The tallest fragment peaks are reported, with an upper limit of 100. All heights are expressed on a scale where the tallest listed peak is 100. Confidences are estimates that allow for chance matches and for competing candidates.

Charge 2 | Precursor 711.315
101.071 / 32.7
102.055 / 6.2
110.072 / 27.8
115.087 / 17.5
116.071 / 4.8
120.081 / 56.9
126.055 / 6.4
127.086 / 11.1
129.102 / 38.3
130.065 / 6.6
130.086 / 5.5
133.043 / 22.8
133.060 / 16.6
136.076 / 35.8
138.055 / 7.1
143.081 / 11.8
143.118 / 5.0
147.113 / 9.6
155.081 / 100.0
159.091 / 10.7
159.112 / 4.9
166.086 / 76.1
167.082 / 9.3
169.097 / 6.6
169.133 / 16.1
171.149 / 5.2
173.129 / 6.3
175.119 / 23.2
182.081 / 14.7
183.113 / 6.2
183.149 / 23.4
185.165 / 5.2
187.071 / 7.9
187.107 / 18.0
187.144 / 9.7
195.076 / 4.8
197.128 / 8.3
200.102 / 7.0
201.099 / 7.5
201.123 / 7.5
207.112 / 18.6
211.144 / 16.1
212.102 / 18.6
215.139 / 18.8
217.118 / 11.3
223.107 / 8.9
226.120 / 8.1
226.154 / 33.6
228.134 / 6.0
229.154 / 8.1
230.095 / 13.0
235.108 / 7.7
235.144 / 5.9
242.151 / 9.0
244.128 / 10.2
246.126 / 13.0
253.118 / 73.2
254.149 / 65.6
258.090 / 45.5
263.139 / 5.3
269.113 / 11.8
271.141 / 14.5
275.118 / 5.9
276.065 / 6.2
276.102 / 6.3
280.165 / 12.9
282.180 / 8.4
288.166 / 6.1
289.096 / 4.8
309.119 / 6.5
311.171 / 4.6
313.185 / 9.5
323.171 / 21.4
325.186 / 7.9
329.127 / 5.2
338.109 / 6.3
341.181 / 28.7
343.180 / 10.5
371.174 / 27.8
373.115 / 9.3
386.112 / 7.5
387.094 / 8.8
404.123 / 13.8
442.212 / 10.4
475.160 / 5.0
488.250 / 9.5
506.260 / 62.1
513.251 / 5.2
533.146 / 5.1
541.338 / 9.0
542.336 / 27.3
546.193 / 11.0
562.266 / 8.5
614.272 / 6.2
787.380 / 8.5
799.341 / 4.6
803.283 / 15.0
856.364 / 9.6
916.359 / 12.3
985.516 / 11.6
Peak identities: 166.086 [y1] | 253.118 [y2] | 506.260 [y5] | 143.081 [b2] | 271.141 [b3] | 546.193 [b5] | 803.283 [b7] | 916.359 [b8] | 235.108 [y2-H2O] | 488.250 [y5-H2O] | 115.087 [a2] | 226.120 [int(GVS-H2O)] | 244.128 [int(GVS)] | 254.149 [int(PGV)] | 341.181 [int(PGVS)] | 371.174 [int(PC(cam)I)] | 373.115 [int(C(cam)DP)] | 404.123 [int(QC(cam)D)] | 475.160 [int(AQC(cam)D)] | 533.146 [int(C(cam)DPC(cam))] | 101.071 [imm. Q] | 120.081 [imm. F] | 133.043 [imm. C(cam)]
Proposed sequence: AAQC(cam)DPC(cam)IPGVSF - 0.99
Modified residues: carbamidomethylation on C4 and carbamidomethylation on C7
Formula: C60H92N16O20S2
Monoisotopic mass: 1420.6115 Da
Intensity explained: 38%
Bond coverage: 7 of 12
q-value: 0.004
Protein match: CD27 antigen (CD27, P26842)
Residues: 59-71
Taxon: Homo sapiens

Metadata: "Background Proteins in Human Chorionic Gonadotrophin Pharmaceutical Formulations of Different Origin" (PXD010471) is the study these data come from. The biological source of the sample is Homo sapiens. The study surveys proteins other than human chorionic gonadotrophin in commercial hCG pharmaceutical formulations. Several batches of urine-derived products and one recombinant product were digested and analysed by shotgun proteomics to identify contaminating urinary proteins. Proteins were subjected to digestion with trypsin. The peptide ions were fragmented by HCD; the mass spectrometer was Q Exactive.